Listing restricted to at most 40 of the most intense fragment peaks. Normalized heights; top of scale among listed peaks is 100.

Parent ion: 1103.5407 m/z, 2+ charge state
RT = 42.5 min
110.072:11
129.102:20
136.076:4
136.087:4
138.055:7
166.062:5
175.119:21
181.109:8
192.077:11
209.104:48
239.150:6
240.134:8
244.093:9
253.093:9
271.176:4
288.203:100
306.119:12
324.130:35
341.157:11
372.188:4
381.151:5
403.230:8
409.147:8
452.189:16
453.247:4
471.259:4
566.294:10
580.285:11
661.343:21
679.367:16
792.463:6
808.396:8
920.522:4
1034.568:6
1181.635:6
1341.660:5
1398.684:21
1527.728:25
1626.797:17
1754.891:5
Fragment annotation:
110.072: immonium H
136.076: immonium Y
175.119: y1
181.109: a2
209.104: b2
244.093: internal-DQ
253.093: internal-HD
271.176: y2-NH3
288.203: y2
306.119: b3-H2O
324.130: b3
372.188: internal-DQK
381.151: internal-HDQ
403.230: y3
452.189: b4
471.259: internal-DQKV
566.294: y4
580.285: b5
661.343: b6-H2O
792.463: y6
808.396: b7
920.522: y7
1034.568: y8
1181.635: y9
1341.660: y10
1398.684: y11
1626.797: y13
1754.891: y14
Best candidate: AHDQKVEGC[Carbamidomethyl]FNQLLYDIR [0.99]
Mods: carbamidomethylation on C9; Elemental formula: C96H148N28O30S; Mass error: +1.4 ppm; Explained intensity: 77%; Taxon: Homo sapiens

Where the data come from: The origin of the sample is Homo sapiens. The sample: material: ejaculated spermatozoa. Proteolysis was carried out with trypsin. The experiment used HCD for fragmentation.